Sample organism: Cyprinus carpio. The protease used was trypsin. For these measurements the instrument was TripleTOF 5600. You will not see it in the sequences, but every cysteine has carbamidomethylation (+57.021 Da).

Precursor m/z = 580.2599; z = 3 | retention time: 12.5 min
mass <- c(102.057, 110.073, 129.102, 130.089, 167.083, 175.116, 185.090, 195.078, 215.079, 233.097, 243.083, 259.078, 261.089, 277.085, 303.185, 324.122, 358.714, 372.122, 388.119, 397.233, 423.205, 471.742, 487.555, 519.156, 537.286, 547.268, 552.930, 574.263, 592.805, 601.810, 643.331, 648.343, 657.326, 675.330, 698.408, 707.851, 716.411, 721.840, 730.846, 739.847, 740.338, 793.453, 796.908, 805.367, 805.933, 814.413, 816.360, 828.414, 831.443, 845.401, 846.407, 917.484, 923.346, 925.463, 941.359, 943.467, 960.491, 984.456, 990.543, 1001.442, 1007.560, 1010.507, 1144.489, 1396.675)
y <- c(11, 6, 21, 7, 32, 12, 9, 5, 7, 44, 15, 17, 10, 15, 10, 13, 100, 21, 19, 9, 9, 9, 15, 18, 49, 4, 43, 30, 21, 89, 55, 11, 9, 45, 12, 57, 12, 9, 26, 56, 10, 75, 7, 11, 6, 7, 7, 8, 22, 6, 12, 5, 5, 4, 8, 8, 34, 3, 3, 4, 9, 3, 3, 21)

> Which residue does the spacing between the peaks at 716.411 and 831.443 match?
The difference is 115.032, which corresponds to aspartate (D), residue mass 115.027.

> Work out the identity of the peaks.
175.116 y(1), 716.411 y(5), 358.714 y(5)^2, 831.443 y(6), 960.491 y(7), 537.286 y(8)^2, 601.810 y(9)^2, 675.330 y(10)^2, 739.847 y(11)^2, 805.367 y(12)^2, 261.089 b(2), 698.408 y(5)-H2O, 814.413 y(6)-NH3, 943.467 y(7)-NH3, 471.742 y(7)-H2O^2, 592.805 y(9)-H2O^2, 643.331 y(10)-CH4SO^2, 707.851 y(11)-CH4SO^2, 730.846 y(11)-H2O^2, 243.083 b(2)-H2O, 372.122 b(3)-H2O, 519.156 b(4)-H2O, 102.057 a(1), 233.097 a(2), 574.263 prec-H2O^3, 277.085 internal EM[Oxidation]

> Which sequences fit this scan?
EMEM[Oxidation]ELEDERKQR
ID confidence: confident

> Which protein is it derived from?
Myosin-9 (LOC109079138, A0A8C2L8W7), residues 1644 to 1656; number of other genes with the same peptide: 92.

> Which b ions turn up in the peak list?
b2.

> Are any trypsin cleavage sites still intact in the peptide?
Missed sites: 2, after R10 and K11.